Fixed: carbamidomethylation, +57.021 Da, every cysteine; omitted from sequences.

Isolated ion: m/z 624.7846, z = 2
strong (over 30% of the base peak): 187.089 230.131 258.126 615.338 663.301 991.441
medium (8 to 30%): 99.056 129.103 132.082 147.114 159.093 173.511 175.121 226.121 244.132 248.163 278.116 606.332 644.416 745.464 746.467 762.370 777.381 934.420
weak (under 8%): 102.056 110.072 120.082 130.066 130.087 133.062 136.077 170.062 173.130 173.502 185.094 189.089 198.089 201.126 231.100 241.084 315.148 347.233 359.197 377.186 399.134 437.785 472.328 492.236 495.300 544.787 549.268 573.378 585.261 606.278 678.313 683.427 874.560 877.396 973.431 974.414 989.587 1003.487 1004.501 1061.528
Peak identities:
102.056  Imm-E
129.103  y1-H2O
130.087  y1-NH3
147.114  y1
159.093  Imm-W
230.131  a2
231.100  internal ET
248.163  y2
258.126  b2
315.148  b3
359.197  y3-H2O
492.236  y4
606.278  y5
663.301  y6
762.370  y7
877.396  y8
934.420  y9
973.431  y10-H2O
974.414  y10-NH3
991.441  y10
Leading candidate: AWGGDVGNDETK [0.99]
Chemical formula: C52H77N15O21 | Calculated monoisotopic mass: 1247.5418 Da | Precursor error: +10.2 ppm | Share of listed intensity explained: 47% | Backbone bonds with an ion: 9 of 11 | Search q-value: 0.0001 | Species: Saccharomyces cerevisiae

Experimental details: The sample derives from Saccharomyces cerevisiae. Recorded for this sample: method: nano C18 LC, Orbitrap Fusion DDA, label-free. Proteins were proteolysed with trypsin. Fragmentation by HCD.